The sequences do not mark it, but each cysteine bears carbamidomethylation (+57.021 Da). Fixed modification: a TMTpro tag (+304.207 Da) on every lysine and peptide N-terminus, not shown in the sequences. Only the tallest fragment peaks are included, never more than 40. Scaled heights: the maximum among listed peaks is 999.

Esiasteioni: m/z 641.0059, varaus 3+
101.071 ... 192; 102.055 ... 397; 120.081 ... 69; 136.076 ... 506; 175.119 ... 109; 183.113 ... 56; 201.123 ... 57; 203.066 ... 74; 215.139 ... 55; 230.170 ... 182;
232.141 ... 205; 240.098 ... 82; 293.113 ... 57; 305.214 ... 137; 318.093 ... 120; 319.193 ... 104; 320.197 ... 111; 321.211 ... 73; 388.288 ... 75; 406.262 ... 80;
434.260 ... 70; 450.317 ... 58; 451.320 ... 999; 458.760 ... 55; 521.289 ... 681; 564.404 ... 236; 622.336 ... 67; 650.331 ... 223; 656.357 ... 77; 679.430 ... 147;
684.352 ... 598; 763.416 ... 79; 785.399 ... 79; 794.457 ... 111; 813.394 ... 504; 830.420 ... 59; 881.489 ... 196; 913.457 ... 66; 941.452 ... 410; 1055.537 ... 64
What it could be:
1) TDYEQVSDDIK (high, 99%)
Modifications: only the fixed ones; Formula: C71[13C]14H135N15[15N]4O30; Share of listed intensity explained: 75%; Backbone bonds with an ion: 10 of 10; Neutral mass: 1919.996 Da; Residues the ladder does not order: none
Peaks accounted for:
101.071 ... 192 "Imm-Q"; 102.055 ... 397 "Imm-E"; 120.081 ... 69 "?"; 136.076 ... 506 "Imm-Y"; 175.119 ... 109 "?"; 183.113 ... 56 "?"; 201.123 ... 57 "?"; 203.066 ... 74 "int. SD"; 215.139 ... 55 "?"; 230.170 ... 182 "?";
232.141 ... 205 "?"; 240.098 ... 82 "?"; 293.113 ... 57 "int. YE"; 305.214 ... 137 "intact tag"; 318.093 ... 120 "int. SDD"; 319.193 ... 104 "?"; 320.197 ... 111 "?"; 321.211 ... 73 "?"; 388.288 ... 75 "?"; 406.262 ... 80 "b1";
434.260 ... 70 "?"; 450.317 ... 58 "?"; 451.320 ... 999 "y1"; 458.760 ... 55 "?"; 521.289 ... 681 "b2"; 564.404 ... 236 "y2"; 622.336 ... 67 "?"; 650.331 ... 223 "?"; 656.357 ... 77 "a3"; 679.430 ... 147 "y3";
684.352 ... 598 "b3"; 763.416 ... 79 "?"; 785.399 ... 79 "a4"; 794.457 ... 111 "y4"; 813.394 ... 504 "b4"; 830.420 ... 59 "?"; 881.489 ... 196 "y5"; 913.457 ... 66 "a5"; 941.452 ... 410 "b5"; 1055.537 ... 64 "?"

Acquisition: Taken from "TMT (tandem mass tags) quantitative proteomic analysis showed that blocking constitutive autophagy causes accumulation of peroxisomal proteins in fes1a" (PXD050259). Material from Arabidopsis thaliana was analysed. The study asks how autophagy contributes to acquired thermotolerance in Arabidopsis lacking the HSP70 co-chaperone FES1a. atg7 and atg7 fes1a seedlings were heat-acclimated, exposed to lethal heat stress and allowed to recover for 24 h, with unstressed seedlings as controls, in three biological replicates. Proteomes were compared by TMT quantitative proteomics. Recorded for this sample: material: seedlings; medium: MS solid medium. The enzyme used for digestion was trypsin. Instrument: Q Exactive HF, HCD.